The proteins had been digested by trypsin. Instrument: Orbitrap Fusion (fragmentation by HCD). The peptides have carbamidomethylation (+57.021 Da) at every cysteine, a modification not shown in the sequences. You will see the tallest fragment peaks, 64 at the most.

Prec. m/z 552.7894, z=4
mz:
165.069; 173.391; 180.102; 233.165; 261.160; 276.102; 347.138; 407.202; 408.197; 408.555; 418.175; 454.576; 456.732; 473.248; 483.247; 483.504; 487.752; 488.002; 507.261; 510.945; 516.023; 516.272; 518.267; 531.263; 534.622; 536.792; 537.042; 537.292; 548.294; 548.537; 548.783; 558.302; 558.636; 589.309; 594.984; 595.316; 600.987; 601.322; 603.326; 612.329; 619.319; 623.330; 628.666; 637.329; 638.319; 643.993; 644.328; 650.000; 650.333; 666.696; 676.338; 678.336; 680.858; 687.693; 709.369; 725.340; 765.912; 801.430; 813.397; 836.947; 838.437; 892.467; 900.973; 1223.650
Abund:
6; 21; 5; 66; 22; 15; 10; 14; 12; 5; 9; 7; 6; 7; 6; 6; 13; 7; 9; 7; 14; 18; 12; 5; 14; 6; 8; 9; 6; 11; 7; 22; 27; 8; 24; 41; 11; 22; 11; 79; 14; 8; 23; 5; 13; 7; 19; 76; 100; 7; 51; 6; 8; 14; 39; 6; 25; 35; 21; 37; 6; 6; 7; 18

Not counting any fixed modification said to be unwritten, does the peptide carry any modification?
Yes, list oxidation on M3.

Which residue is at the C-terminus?
R, arginine.

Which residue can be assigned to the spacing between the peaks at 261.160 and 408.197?
Measured gap 147.037 versus residue mass 147.035: a match to methionine (M) with oxidation.

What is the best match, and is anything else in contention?
FLM[+15.9949]QAAIGHPLTVHGTGGQTR
Confidence: confident
Not ruled out: nothing close

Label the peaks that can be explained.
518.267 y5, 619.319 y6 +T, 676.338 y7 +G, 813.397 y8 +H, 407.202 y8++, 456.732 y9++ +V, 507.261 y10++ +T, 1223.650 y12 +PL, 612.329 y12++, 408.555 y12+++, 680.858 y13++ +H, 709.369 y14++ +G, 473.248 y14+++, 765.912 y15++ +I, 510.945 y15+++, 801.430 y16++ +A, 534.622 y16+++, 836.947 y17++ +A, 558.302 y17+++, 900.973 y18++ +Q, 600.987 y18+++, 650.000 y19+++ +M[+15.9949], 487.752 y19++++, 687.693 y20+++ +L, 516.023 y20++++, 261.160 b2 +FL, 408.197 b3 +M[+15.9949], 678.336 b6 +QAA, 603.326 y12-H2O++, 892.467 y18-NH3++, 589.309 b11-H2O++, 233.165 a2, 650.333 a6, 536.792 precursor-CH4SO++++, 548.537 precursor-NH3++++, 276.102 int. M[+15.9949]Q, 347.138 int. M[+15.9949]QA, 418.175 int. M[+15.9949]QAA, 488.002 y19++++ isotope, 516.272 y20++++ isotope, 537.042 precursor-CH4SO++++ isotope, 537.292 precursor-CH4SO++++ 2nd isotope, 548.783 precursor-NH3++++ isotope, 558.636 y17+++ isotope, 601.322 y18+++ isotope